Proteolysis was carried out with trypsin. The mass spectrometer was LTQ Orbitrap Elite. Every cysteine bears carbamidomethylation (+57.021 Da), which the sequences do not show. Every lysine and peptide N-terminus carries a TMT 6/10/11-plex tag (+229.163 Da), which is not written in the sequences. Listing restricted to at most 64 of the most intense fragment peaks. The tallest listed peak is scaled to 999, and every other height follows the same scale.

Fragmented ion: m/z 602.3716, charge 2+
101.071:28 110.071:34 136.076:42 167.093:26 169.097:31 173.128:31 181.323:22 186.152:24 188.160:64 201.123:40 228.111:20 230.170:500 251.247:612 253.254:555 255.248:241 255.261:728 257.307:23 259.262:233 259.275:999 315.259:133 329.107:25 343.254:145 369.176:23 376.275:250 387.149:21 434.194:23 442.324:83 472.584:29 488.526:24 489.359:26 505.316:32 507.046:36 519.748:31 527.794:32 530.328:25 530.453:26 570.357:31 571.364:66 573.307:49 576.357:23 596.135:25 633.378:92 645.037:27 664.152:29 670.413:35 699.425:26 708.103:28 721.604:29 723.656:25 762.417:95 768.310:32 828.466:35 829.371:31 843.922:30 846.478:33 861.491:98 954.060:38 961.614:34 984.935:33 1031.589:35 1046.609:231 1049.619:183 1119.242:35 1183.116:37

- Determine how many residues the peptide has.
  Its length is 7 residues.

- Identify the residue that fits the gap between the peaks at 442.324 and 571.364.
  The difference is 129.040, which corresponds to glutamate (E), residue mass 129.043.

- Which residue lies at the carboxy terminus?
  Residue: lysine (K).

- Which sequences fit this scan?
  1. IVEGAEK (high, 99%)

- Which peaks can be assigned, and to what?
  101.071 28 unassigned
110.071 34 unassigned
136.076 42 unassigned
167.093 26 unassigned
169.097 31 unassigned
173.128 31 unassigned
181.323 22 unassigned
186.152 24 unassigned
188.160 64 unassigned
201.123 40 unassigned
228.111 20 unassigned
230.170 500 intact tag
251.247 612 unassigned
253.254 555 unassigned
255.248 241 unassigned
255.261 728 unassigned
257.307 23 unassigned
259.262 233 unassigned
259.275 999 unassigned
315.259 133 a1
329.107 25 unassigned
343.254 145 b1
369.176 23 unassigned
376.275 250 y1
387.149 21 unassigned
434.194 23 unassigned
442.324 83 b2
472.584 29 unassigned
488.526 24 unassigned
489.359 26 unassigned
505.316 32 y2
507.046 36 unassigned
519.748 31 unassigned
527.794 32 unassigned
530.328 25 unassigned
530.453 26 unassigned
570.357 31 unassigned
571.364 66 b3
573.307 49 unassigned
576.357 23 y3
596.135 25 unassigned
633.378 92 y4
645.037 27 unassigned
664.152 29 unassigned
670.413 35 unassigned
699.425 26 b5
708.103 28 unassigned
721.604 29 unassigned
723.656 25 unassigned
762.417 95 y5
768.310 32 unassigned
828.466 35 b6
829.371 31 unassigned
843.922 30 unassigned
846.478 33 unassigned
861.491 98 y6
954.060 38 unassigned
961.614 34 unassigned
984.935 33 unassigned
1031.589 35 unassigned
1046.609 231 unassigned
1049.619 183 unassigned
1119.242 35 unassigned
1183.116 37 unassigned

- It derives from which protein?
  Cytochrome c oxidase subunit 5b (MGAL_10B081062, A0A8B6G2D2), residues 94 to 100.

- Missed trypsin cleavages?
  No.